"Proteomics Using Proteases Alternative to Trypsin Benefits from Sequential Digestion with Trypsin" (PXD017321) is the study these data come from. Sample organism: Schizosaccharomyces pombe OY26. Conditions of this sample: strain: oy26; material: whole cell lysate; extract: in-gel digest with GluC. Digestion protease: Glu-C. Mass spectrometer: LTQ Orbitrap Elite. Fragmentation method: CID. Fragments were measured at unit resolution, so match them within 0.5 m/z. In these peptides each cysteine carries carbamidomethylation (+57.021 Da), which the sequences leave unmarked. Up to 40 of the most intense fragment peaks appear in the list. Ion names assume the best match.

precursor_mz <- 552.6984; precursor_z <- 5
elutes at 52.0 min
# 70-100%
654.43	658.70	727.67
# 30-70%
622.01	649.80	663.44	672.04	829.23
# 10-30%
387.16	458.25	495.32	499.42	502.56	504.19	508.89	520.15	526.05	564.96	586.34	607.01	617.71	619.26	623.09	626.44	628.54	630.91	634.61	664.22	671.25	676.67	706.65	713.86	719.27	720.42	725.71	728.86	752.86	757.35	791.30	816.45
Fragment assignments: [(504.19, "y4"), (619.26, "y5 +D"), (458.25, "b4"), (586.34, "b5 +Q"), (757.35, "b7 +GN"), (607.01, "b11²⁺"), (663.44, "b12²⁺ +L"), (727.67, "b13²⁺ +K")]
Matches:
  RITSQGNLVRSLKSQGASKEDIDKE [99%]
PTMs: none
Explained intensity: 23%
Cleavages seen: 8 of 24
From protein: Histidine--tRNA ligase, mitochondrial (hts1, O43011)
Position in protein: 36-60
Residues the ladder does not order: R1-S4, G6-N7, L8-S11, S14-E20, I22-E25